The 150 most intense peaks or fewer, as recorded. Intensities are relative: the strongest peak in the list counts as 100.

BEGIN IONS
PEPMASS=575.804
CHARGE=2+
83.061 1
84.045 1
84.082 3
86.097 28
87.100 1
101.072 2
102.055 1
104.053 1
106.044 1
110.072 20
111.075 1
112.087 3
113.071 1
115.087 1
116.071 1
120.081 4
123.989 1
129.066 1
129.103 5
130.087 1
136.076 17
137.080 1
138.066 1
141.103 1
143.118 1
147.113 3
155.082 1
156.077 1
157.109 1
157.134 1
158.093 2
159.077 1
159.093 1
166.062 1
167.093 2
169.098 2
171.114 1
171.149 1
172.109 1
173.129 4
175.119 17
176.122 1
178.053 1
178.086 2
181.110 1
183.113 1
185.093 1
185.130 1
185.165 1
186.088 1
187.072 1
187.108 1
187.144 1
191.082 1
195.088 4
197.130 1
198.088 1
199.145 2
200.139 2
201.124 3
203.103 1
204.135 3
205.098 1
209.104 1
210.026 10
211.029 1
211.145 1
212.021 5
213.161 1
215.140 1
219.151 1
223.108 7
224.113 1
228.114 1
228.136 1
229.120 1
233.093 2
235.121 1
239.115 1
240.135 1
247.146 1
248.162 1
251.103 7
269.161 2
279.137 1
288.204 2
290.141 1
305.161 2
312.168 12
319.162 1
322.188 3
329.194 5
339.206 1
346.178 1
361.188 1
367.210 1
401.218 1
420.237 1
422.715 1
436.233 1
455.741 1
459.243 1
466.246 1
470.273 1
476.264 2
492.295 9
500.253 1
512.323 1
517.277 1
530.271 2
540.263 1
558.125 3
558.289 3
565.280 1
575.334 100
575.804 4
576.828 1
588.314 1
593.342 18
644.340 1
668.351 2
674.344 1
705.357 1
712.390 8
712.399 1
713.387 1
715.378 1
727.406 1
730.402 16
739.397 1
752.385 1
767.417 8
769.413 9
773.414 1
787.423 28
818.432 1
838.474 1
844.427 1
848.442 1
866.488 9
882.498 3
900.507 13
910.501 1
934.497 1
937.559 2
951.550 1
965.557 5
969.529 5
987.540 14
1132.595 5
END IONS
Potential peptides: {"YSLGHTGIFR": "99%"}
Molecular formula: C53H79N15O14
Theoretical neutral mass: 1149.5931 Da
Cleavages seen: 8 of 9
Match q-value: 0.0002
Neutral mass: 1149.593 Da
Order not shown by the fragments: G7-I8
Marked peaks:
- 175.119: y1
- 322.188: y2
- 492.295: y4
- 593.342: y5
- 730.402: y6
- 787.423: y7
- 900.507: y8
- 987.540: y9
- 251.103: b2
- 157.109: y1-18
- 158.093: y1-17
- 305.161: y2-17
- 712.390: y6-18
- 769.413: y7-18
- 882.498: y8-18
- 969.529: y9-18
- 233.093: b2-18
- 346.178: b3-18
- 540.263: b5-18
- 223.108: a2
- 575.804: precursor^2+
- 143.118: internal LG-28
- 159.077: internal TG
- 167.093: internal GH-28
- 171.114: internal LG
- 173.129: internal SL-28
- 183.113: internal SL-18
- 195.088: internal GH
- 201.124: internal SL
- 239.115: internal HT
- 86.097: imm. L/I
- 110.072: imm. H
- 112.087: imm. R-17
- 120.081: imm. F
- 136.076: imm. Y
- 87.100: imm. L/I isotope
- 111.075: imm. H isotope
- 137.080: imm. Y isotope
- 176.122: y1 isotope
- 224.113: a2 isotope
- 713.387: y6-18 isotope

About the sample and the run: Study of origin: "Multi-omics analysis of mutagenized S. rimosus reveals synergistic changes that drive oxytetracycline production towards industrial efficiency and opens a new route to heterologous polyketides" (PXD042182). Organism: Streptomyces rimosus subsp. rimosus. Sample details: material: cells. Digestion enzyme: trypsin. Analysis was carried out on Q Exactive HF. Fragments with a clear isotope pattern were recalculated as singly charged ions.